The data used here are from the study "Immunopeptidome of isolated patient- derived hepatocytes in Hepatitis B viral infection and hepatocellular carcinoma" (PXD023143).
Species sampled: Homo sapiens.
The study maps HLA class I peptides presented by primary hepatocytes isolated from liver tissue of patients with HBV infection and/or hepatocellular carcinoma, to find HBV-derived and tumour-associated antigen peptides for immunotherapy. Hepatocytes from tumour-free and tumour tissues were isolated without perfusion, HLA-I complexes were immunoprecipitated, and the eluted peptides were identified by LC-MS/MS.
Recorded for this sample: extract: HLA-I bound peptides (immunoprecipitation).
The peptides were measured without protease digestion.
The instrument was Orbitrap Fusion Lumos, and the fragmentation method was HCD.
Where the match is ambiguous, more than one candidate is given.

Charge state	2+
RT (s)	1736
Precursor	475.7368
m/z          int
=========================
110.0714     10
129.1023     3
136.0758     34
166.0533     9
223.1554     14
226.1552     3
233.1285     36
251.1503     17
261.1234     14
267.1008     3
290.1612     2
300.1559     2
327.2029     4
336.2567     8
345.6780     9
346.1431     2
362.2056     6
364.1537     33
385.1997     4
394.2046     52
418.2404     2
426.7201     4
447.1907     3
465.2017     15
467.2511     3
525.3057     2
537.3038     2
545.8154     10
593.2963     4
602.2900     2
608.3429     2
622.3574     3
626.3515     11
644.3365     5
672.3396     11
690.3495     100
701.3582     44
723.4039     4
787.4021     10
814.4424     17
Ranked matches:
1. YPPKTPTM(ox) (firm, 99%)
Modified residues: oxidation on M8
Chemical formula: C43H67N9O13S
Monoisotopic mass: 949.4579 Da
Error: +1.2 ppm
Backbone bonds with an ion: 7 of 7
Organism: Homo sapiens
Identified fragments: 690.3495: y6, 394.2046: y7++, 233.1285: a2, 136.0758: imm Y, 364.1537: y3, 465.2017: y4, 261.1234: b2, 626.3515: y6-CH4SO, 672.3396: y6-H2O, 787.4021: y7, 345.6780: y6++, 166.0533: y1, 362.2056: y7-CH4SO++, 593.2963: y5, 385.1997: y7-H2O++, 723.4039: y7-CH4SO, 327.2029: int(PKT), 447.1907: y4-H2O, 226.1552: int(PK), 622.3574: int(PPKTPT), 267.1008: y2, 525.3057: int(PKTPT), 346.1431: y3-H2O, 300.1559: y3-CH4SO
Likely co-fragmented peptide: HLGPEGRSV/2 at m/z 476.25, with 251.1503: b2, 418.2404: y4, 644.3365: y6, 701.3582: y7, 814.4424: y8